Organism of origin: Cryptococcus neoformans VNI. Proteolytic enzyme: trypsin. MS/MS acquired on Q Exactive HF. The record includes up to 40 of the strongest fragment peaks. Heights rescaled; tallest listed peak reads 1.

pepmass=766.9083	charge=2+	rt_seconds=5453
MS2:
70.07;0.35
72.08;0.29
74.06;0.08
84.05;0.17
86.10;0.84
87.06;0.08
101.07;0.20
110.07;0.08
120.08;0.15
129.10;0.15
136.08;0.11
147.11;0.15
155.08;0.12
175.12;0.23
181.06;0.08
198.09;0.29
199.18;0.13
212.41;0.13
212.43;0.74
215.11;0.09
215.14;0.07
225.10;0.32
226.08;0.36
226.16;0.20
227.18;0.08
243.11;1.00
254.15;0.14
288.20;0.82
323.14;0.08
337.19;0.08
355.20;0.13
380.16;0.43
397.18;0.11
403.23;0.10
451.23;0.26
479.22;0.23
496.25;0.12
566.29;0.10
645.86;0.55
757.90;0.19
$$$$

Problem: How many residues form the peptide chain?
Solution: 14 residues in total.

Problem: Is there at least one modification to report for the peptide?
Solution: No.

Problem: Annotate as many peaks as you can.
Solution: immonium P at 70.07; immonium V at 72.08; immonium T at 74.06; immonium Q-NH3 at 84.05; immonium L/I at 86.10; immonium N at 87.06; a(1) at 101.07; immonium Y at 136.08; int PG at 155.08; y(1) at 175.12; a(2) at 215.11; b(2)-H2O at 225.10; b(2)-NH3 at 226.08; b(2) at 243.11; int PGV at 254.15; y(2) at 288.20; b(3)-NH3 at 323.14; int PGVT at 355.20; b(4)-NH3 at 380.16; b(4) at 397.18; y(3) at 403.23; b(5)-NH3 at 479.22; b(5) at 496.25; y(4) at 566.29; y(12)++ at 645.86; prec-H2O++ at 757.90

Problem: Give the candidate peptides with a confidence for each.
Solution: QNPGVTGLSLYDIR (confidence 99%)

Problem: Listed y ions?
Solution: y1, y2, y3, y4 and y12.

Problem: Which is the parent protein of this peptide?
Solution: Malate dehydrogenase (CNAG_03225, J9VXN5), residues 46 to 59.

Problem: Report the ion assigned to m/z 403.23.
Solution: The peak at m/z 403.23 is the ion y(3), which here means the last 3 residues (DIR), charge 1+.

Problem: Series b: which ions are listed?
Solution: b2, b4 and b5.